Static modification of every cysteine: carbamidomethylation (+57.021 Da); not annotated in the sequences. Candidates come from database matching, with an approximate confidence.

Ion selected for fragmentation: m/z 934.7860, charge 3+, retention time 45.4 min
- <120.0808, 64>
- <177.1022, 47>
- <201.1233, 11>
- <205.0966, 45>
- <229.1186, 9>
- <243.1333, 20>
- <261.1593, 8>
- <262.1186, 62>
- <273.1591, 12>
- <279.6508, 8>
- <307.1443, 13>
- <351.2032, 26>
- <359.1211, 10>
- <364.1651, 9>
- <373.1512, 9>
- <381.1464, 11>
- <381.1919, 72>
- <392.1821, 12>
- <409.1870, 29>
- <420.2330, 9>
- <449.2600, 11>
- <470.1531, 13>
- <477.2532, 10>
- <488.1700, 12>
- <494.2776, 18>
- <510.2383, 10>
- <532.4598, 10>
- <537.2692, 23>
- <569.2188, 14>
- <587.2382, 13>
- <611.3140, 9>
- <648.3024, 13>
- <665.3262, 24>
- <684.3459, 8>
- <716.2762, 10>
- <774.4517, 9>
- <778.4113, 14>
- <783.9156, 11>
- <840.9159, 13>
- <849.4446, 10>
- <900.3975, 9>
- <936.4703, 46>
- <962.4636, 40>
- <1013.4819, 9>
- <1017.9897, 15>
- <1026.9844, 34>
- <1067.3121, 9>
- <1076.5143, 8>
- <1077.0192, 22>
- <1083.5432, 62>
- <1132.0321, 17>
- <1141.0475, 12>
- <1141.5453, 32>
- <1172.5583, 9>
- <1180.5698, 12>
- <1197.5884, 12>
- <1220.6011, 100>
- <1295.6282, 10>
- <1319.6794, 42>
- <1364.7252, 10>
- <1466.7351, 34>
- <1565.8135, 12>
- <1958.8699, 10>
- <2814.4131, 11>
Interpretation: GFGFIEVEGGEDVFVHFSAIQGEGFK (near certain)
Chemical formula: C131H184N30O39
Theoretical neutral mass: 2801.3337 Da
Cleavages seen: 19 of 25
Observed mass: 2801.336 Da
Stretches of unproven order: G1-F2, G9-E11, G22-E23, G24-K26
Interpreted peaks:
- <120.0808, 64> <imm(F)>
- <177.1022, 47> <a2>
- <201.1233, 11> <int EV-CO>
- <205.0966, 45> <b2>
- <229.1186, 9> <int EV>
- <243.1333, 20> <int IE>
- <261.1593, 8> <int FI>
- <262.1186, 62> <b3>
- <273.1591, 12> <?>
- <279.6508, 8> <?>
- <307.1443, 13> <?>
- <351.2032, 26> <y3>
- <359.1211, 10> <int GGED>
- <364.1651, 9> <?>
- <373.1512, 9> <?>
- <381.1464, 11> <?>
- <381.1919, 72> <y7-NH3++>
- <392.1821, 12> <?>
- <409.1870, 29> <b4>
- <420.2330, 9> <?>
- <449.2600, 11> <?>
- <470.1531, 13> <?>
- <477.2532, 10> <?>
- <488.1700, 12> <?>
- <494.2776, 18> <?>
- <510.2383, 10> <?>
- <532.4598, 10> <?>
- <537.2692, 23> <y5>
- <569.2188, 14> <?>
- <587.2382, 13> <?>
- <611.3140, 9> <?>
- <648.3024, 13> <y6-NH3>
- <665.3262, 24> <y6>
- <684.3459, 8> <?>
- <716.2762, 10> <?>
- <774.4517, 9> <?>
- <778.4113, 14> <y7>
- <783.9156, 11> <?>
- <840.9159, 13> <y15++>
- <849.4446, 10> <y8>
- <900.3975, 9> <?>
- <936.4703, 46> <y9>
- <962.4636, 40> <y18++>
- <1013.4819, 9> <?>
- <1017.9897, 15> <y19-H2O++>
- <1026.9844, 34> <y19++>
- <1067.3121, 9> <?>
- <1076.5143, 8> <y20++>
- <1077.0192, 22> <?>
- <1083.5432, 62> <y10>
- <1132.0321, 17> <y21-H2O++>
- <1141.0475, 12> <y21++>
- <1141.5453, 32> <y21++ 13C>
- <1172.5583, 9> <?>
- <1180.5698, 12> <?>
- <1197.5884, 12> <y22++>
- <1220.6011, 100> <y11>
- <1295.6282, 10> <?>
- <1319.6794, 42> <y12>
- <1364.7252, 10> <?>
- <1466.7351, 34> <y13>
- <1565.8135, 12> <y14>
- <1958.8699, 10> <?>
- <2814.4131, 11> <?>

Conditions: Protease for the digest: trypsin. Run on Q Exactive HF, fragmented with HCD.